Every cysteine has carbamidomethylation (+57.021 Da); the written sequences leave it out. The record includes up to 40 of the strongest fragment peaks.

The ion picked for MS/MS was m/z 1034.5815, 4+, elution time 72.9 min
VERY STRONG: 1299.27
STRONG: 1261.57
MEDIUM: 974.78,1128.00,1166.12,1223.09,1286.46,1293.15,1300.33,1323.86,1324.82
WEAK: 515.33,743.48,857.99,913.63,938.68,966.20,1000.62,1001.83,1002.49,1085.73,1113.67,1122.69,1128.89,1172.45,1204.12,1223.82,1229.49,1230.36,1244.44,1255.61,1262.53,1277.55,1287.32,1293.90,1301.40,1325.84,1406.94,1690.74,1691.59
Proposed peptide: LQLN(+0.98)GNLQLELAQVLAQERPKLPEDPLLSGLLDSPALK
Est. probability: 25%
Competing matches: LQLNGN(+0.98)LQLELAQVLAQERPKLPEDPLLSGLLDSPALK (confidence 5%)
Localization is not certain.
Peaks accounted for for the first candidate:
m/z 515.33: y5
m/z 743.48: y7
m/z 913.63: y9
m/z 1000.62: y10
m/z 1113.67: y11
m/z 1223.09: y34+++
m/z 1323.86: y13
m/z 1324.82: y13 M+1

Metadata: The sample originates from Homo sapiens. Formaldehyde cross-linked cells, sonicated chromatin, immunoprecipitation with anti-GTF3C2 or IgG on protein A beads, on-bead LysC/trypsin digestion, C18 desalting; nano-LC C18 60-min gradient, LTQ Orbitrap Velos Pro, positive DDA, CID top10. Conditions of this sample: extract: chromatin immunoprecipitation, on-bead tryptic digest. Proteolytic enzyme: trypsin. Instrument: LTQ Orbitrap Velos; fragmentation: CID. Expect fragment mass errors of up to 0.5 m/z.